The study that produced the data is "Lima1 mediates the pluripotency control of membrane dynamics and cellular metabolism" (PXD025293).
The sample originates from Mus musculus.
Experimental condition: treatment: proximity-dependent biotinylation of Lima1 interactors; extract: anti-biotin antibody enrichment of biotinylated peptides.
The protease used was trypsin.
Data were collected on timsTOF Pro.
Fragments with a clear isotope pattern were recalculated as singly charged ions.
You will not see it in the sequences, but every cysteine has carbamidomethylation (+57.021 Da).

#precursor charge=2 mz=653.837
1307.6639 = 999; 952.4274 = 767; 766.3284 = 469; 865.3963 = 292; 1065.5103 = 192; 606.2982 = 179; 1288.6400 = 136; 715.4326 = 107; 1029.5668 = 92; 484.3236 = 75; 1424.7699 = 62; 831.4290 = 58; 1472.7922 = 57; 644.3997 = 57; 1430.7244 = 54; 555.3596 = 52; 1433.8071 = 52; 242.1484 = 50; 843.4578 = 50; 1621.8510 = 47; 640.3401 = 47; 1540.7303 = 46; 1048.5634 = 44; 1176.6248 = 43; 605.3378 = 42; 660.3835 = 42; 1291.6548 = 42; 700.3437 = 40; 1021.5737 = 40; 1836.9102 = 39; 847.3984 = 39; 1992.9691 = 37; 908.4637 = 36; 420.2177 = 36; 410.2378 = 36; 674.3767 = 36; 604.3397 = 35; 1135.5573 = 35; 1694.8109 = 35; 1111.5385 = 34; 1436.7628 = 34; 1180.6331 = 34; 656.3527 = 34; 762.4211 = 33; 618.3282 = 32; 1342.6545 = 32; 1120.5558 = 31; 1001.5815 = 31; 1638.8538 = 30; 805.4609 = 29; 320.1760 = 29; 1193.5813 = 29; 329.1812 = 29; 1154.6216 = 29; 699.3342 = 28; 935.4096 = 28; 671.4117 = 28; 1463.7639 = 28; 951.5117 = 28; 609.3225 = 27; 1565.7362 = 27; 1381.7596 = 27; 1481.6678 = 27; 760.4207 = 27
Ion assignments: b3 = 242.15 | y4 = 420.22 | y5 = 606.30 | y6 = 766.33 | y7 = 865.40 | y8-NH3 = 935.41 | y8 = 952.43 | y9 = 1065.51
Sequence: GALLSVCWSTGR
Confidence: 0.90
Explained intensity: 38%; Bond coverage: 6 of 11; Organism: Mus musculus; Observed mass: 1305.659 Da